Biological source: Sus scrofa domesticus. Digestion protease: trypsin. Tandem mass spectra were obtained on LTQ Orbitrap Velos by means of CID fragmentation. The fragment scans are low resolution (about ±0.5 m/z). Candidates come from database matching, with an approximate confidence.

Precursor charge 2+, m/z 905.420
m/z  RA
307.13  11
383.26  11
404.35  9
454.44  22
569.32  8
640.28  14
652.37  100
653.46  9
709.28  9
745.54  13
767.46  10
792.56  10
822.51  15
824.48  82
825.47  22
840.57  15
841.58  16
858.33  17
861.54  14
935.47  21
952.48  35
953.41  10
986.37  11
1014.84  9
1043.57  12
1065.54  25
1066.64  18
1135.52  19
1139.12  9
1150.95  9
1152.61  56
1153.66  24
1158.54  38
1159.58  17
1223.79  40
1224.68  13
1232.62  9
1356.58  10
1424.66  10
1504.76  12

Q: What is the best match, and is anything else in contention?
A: SLADAEASLQGDPTFC(+57.02)K
Confidence in the match: 0.99
Competing matches: none

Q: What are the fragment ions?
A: 307.13 y2, 454.44 y3, 569.32 b6-H2O, 640.28 b7-H2O, 652.37 y5, 653.46 y5 13C, 745.54 b8, 767.46 y6, 824.48 y7, 825.47 y7 13C, 840.57 b9-H2O, 858.33 b9, 935.47 y8-NH3, 952.48 y8, 953.41 y8 13C, 986.37 b10, 1043.57 b11, 1065.54 y9, 1066.64 y9 13C, 1135.52 y10-NH3, 1152.61 y10, 1153.66 y10 13C, 1158.54 b12, 1159.58 b12 13C, 1223.79 y11, 1224.68 y11 13C, 1356.58 b14

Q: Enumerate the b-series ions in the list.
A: b8, b9, b10, b11, b12 and b14.

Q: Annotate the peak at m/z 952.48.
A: For m/z 952.48, the assignment is y8: the last 8 residues (QGDPTFCK), charge 1+.

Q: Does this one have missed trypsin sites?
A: There are none.